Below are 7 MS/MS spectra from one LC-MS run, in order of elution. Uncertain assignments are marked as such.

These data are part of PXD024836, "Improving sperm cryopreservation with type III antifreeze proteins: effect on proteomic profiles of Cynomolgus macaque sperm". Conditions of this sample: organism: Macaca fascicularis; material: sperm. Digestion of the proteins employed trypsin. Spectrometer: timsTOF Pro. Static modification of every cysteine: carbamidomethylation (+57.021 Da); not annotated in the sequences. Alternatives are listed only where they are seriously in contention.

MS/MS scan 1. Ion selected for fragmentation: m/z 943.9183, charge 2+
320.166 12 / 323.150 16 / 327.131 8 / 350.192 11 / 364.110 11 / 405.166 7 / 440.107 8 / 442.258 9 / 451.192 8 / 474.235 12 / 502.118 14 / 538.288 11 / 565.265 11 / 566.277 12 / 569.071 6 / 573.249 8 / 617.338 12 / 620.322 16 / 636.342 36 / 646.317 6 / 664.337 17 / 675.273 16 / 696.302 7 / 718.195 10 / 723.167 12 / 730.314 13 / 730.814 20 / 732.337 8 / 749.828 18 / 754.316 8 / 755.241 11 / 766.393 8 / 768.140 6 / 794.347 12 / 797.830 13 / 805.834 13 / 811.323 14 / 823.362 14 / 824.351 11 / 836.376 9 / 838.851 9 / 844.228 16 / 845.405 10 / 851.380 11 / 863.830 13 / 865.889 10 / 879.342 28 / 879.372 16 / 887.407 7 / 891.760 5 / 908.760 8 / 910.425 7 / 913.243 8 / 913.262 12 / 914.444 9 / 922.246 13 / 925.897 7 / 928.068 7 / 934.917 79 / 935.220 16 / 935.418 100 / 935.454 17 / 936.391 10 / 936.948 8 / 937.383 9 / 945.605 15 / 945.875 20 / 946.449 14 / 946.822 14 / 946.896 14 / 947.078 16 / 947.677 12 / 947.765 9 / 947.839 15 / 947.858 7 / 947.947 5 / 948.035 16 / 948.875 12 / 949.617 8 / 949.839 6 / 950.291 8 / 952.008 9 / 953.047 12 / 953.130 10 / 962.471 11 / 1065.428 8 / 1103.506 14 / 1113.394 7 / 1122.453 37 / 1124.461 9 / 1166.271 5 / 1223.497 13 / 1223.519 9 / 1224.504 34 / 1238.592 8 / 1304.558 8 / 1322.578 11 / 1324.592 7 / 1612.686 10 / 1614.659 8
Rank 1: EIGQHVTGWTEDEETR (very strong, 99%)
Molecular formula: C79H119N23O31 | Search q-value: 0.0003 | Stretches of unproven order: E1-G3, T10-E11, D12-R16
Labelled peaks: 565.265: b5 | 636.342: a6 | 646.317: b6-H2O | 664.337: b6 | 730.314: y12²⁺ | 730.814: y12²⁺ M+1 | 794.347: y13²⁺ | 797.830: b14-NH3²⁺ | 879.372: y7 | 934.917: parent-H2O²⁺ | 935.418: parent-NH3²⁺ | 1065.428: y8 | 1122.453: y9 | 1223.519: y10 | 1238.592: b11 | 1304.558: y11-H2O | 1322.578: y11

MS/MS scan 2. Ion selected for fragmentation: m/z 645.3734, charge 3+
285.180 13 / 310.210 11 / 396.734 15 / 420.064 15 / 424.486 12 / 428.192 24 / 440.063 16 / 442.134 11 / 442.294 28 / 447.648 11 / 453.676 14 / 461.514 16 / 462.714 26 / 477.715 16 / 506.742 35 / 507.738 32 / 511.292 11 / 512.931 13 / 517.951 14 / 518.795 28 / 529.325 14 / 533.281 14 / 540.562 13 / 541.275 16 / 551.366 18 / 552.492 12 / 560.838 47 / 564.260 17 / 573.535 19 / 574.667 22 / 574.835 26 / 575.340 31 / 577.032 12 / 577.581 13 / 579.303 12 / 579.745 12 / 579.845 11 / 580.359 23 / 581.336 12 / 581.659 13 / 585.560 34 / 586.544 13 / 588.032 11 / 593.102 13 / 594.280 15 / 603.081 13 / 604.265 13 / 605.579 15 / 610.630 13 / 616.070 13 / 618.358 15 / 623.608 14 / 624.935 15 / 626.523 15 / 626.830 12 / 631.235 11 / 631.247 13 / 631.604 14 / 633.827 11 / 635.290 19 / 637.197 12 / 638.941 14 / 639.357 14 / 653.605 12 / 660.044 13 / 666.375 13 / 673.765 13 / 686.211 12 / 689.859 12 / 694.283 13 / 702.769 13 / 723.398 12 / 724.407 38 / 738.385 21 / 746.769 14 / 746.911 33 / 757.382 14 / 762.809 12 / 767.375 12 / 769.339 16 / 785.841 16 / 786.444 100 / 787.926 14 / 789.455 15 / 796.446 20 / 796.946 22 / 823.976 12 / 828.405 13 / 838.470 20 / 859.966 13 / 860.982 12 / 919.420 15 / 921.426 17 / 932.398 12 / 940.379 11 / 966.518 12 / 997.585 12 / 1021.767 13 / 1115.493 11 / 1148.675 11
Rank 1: TLKVHSSGKPIPACVVLK (weak, 60%); something unlisted (weak, 40%)
Labelled peaks: 442.294: b4 | 574.835: b11²⁺ | 575.340: b11²⁺ M+1 | 618.358: y5 | 666.375: b6 | 738.385: y14-NH3²⁺ | 746.911: y14²⁺ | 786.444: y7 | 787.926: y15-NH3²⁺ | 796.446: y15²⁺ | 796.946: y15²⁺ M+1 | 1148.675: b11

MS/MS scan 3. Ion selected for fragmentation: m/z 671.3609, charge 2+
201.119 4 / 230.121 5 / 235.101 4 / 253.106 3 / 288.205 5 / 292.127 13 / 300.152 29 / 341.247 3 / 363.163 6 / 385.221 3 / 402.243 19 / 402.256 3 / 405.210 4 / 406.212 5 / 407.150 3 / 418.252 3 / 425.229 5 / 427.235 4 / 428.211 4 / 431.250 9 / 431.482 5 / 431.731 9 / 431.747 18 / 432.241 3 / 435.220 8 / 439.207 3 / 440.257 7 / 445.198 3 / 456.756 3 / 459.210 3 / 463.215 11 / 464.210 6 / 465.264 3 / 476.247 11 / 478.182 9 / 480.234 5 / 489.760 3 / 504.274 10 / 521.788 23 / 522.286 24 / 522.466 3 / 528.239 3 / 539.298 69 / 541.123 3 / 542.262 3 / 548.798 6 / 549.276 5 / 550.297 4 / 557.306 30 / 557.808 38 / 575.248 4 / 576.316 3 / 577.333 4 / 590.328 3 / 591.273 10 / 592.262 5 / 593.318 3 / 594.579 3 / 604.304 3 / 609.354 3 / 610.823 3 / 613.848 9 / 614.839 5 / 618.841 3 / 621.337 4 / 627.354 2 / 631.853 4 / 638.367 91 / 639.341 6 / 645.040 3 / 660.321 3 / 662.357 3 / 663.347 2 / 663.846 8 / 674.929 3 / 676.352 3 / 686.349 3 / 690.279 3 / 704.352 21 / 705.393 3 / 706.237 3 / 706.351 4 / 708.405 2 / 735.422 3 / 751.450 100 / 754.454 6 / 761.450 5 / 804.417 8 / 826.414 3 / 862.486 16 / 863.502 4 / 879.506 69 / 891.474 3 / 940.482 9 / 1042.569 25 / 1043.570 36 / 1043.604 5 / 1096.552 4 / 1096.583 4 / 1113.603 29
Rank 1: DIAYQLVHNIR (very strong, 99%)
Molecular formula: C60H96N18O17 | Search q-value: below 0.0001 | Stretches of unproven order: N9-R11
Labelled peaks: 201.119: a2 | 292.127: int(YQ) | 300.152: b3 | 363.163: int(AYQ) | 402.243: y3 | 405.210: int(YQL) | 431.747: y7-NH3²⁺ | 435.220: a4 | 440.257: y7²⁺ | 463.215: b4 | 476.247: int(IAYQ) | 504.274: int(YQLV) | 521.788: y8²⁺ | 522.286: y8²⁺ M+1 | 539.298: y4 | 548.798: y9-NH3²⁺ | 557.306: y9²⁺ | 557.808: y9²⁺ M+1 | 591.273: b5 | 613.848: y10²⁺ | 621.337: y5-NH3 | 638.367: y5 | 662.357: parent-H2O²⁺ | 686.349: b6-H2O | 704.352: b6 | 751.450: y6 | 862.486: y7-NH3 | 879.506: y7 | 940.482: b8 | 1042.569: y8 | 1096.583: y9-NH3 | 1113.603: y9

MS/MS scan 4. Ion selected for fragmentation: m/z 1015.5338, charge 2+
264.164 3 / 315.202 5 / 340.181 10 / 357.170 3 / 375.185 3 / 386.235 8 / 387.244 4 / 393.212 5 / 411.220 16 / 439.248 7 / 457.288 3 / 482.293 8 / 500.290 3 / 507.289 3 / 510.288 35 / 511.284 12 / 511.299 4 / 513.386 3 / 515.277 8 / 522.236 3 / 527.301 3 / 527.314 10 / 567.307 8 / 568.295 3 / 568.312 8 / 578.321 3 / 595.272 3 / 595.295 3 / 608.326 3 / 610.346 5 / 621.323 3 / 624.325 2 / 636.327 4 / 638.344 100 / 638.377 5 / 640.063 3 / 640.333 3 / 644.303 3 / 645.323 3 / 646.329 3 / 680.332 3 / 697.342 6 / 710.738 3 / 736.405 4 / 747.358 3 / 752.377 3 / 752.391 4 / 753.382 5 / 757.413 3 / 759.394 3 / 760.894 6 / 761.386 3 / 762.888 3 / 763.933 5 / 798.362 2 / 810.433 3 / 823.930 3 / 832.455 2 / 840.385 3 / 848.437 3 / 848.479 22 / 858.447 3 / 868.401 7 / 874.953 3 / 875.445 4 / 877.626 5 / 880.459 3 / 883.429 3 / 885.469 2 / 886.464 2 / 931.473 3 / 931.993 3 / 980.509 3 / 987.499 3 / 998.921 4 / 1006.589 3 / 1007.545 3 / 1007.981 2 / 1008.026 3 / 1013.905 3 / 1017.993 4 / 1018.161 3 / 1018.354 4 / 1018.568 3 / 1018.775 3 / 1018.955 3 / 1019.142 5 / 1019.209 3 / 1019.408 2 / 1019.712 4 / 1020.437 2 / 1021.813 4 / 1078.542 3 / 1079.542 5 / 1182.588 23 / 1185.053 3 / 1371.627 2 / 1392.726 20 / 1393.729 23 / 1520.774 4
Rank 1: APIEVQPLPAEGALEEAPAK (very strong, 99%)
Molecular formula: C91H148N22O30 | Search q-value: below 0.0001 | Stretches of unproven order: A1-I3, P7-L8, P9-E11, G12-A13, L14-E15, P18-K20
Labelled peaks: 264.164: b3-H2O | 315.202: y3 | 340.181: int(PIE) | 386.235: y4 | 393.212: b4-H2O | 411.220: b4 | 439.248: int(PIEV) | 482.293: a5 | 510.288: b5 | 515.277: y5 | 567.307: int(PIEVQ) | 621.323: b6-NH3 | 638.344: b6 | 752.391: y15-NH3²⁺ | 757.413: y7 | 760.894: y15²⁺ | 810.433: y16²⁺ | 848.479: b8 | 874.953: y17²⁺ | 885.469: y9 | 1182.588: y12 | 1392.726: y14 | 1393.729: y14 M+1 | 1520.774: y15

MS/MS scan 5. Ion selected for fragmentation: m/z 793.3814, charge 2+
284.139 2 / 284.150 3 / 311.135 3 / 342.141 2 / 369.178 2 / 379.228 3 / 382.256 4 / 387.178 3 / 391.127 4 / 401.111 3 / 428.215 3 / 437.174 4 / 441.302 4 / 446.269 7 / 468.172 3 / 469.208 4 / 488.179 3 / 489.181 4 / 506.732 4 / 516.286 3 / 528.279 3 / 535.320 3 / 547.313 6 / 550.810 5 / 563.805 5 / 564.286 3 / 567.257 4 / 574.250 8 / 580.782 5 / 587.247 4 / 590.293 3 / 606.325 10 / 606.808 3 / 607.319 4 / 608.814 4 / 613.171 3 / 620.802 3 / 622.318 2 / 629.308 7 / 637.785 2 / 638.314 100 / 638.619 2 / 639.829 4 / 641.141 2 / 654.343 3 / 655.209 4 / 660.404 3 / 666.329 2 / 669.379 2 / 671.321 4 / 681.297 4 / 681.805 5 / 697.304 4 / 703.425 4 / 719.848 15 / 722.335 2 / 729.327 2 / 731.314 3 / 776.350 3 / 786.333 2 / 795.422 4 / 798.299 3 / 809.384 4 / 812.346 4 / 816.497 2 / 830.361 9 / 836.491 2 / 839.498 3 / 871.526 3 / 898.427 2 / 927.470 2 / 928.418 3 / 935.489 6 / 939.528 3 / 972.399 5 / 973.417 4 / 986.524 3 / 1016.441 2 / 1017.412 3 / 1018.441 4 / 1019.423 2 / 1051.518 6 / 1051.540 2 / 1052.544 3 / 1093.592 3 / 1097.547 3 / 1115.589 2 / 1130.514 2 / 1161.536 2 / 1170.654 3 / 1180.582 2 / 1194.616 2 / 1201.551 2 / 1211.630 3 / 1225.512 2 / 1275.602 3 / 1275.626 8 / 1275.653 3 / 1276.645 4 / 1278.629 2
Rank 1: FYPQDM(ox)QLTWLK (very strong, 99%)
Molecular formula: C75H108N16O20S | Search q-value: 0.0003 | Stretches of unproven order: P3-D5, W10-K12
Labelled peaks: 311.135: b2 | 446.269: y3 | 547.313: y4 | 580.782: y9-H2O²⁺ | 629.308: y10-H2O²⁺ | 638.314: y10²⁺ | 660.404: y5 | 719.848: y11²⁺ | 798.299: b6 | 935.489: y7 | 1161.536: y9-NH3 | 1211.630: y10-CH4SO | 1275.626: y10

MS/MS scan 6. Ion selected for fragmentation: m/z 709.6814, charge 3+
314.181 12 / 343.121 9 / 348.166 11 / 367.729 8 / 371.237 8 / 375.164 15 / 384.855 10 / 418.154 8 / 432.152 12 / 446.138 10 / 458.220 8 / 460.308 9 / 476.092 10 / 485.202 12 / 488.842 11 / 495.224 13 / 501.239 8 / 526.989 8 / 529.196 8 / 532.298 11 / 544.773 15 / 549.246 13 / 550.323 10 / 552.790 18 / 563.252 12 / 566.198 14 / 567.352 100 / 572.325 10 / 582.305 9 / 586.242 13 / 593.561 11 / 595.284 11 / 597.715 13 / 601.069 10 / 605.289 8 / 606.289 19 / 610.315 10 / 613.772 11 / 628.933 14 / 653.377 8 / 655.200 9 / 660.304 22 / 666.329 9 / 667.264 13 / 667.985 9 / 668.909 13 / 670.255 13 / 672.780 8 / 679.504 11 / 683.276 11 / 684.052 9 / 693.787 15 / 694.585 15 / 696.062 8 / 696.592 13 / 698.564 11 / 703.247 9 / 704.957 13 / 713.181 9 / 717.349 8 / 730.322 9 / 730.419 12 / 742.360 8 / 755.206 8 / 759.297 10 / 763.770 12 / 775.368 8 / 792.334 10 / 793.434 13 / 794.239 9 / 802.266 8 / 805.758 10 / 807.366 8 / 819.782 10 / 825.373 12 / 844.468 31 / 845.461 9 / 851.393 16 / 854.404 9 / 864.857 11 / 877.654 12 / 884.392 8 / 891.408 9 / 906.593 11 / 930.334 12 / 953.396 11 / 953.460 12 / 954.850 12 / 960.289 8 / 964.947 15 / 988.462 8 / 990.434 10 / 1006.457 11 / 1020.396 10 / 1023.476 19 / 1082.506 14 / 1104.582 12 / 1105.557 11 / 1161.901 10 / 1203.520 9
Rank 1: YSIMINEATPYNYPVPVR (strong, 90%)
Molecular formula: C98H147N23O28S | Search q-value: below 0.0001 | Stretches of unproven order: Y1-M4, I5-E7, A8-T9, P10-Y11, P14-V15, P16-R18
Labelled peaks: 371.237: y3 | 495.224: b4 | 550.323: y5-NH3 | 552.790: y9²⁺ | 567.352: y5 | 730.419: y6 | 844.468: y7 | 851.393: b7 | 1006.457: b9-NH3 | 1023.476: b9 | 1104.582: y9

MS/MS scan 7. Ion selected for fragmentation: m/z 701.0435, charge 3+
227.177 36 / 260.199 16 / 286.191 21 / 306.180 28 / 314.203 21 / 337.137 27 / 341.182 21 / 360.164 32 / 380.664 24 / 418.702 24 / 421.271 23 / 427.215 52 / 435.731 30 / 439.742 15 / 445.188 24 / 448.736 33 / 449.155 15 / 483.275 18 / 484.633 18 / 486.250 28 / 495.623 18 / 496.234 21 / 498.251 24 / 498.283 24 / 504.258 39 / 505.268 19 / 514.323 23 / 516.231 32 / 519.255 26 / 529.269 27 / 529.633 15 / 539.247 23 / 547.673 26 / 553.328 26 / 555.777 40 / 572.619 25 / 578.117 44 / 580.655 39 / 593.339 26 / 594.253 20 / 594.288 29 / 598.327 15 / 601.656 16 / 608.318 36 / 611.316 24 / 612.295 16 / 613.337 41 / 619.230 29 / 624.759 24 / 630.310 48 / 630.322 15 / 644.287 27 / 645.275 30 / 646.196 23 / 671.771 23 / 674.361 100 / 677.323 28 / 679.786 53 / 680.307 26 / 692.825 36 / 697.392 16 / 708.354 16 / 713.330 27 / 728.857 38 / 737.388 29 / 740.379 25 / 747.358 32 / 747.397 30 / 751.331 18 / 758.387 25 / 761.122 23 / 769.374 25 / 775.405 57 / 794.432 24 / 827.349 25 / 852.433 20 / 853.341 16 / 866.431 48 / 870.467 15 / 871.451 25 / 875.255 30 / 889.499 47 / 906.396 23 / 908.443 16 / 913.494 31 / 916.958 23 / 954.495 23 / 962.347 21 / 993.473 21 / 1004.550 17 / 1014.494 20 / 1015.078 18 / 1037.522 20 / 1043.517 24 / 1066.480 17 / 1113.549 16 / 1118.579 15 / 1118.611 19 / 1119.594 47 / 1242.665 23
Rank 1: ILSLSNNQIETITGLEDLK (very strong, 99%)
Molecular formula: C91H157N23O33 | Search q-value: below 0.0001 | Stretches of unproven order: L4-S5, N7-Q8, E10-I12, G14-L15, E16-D17, L18-K19
Labelled peaks: 227.177: b2 | 260.199: y2 | 314.203: b3 | 486.250: y4-H2O | 504.258: y4 | 514.323: b5 | 674.361: y6 | 737.388: y13²⁺ | 758.387: y7-NH3 | 775.405: y7 | 852.433: b8-H2O | 870.467: b8 | 871.451: y8-NH3 | 1118.579: y10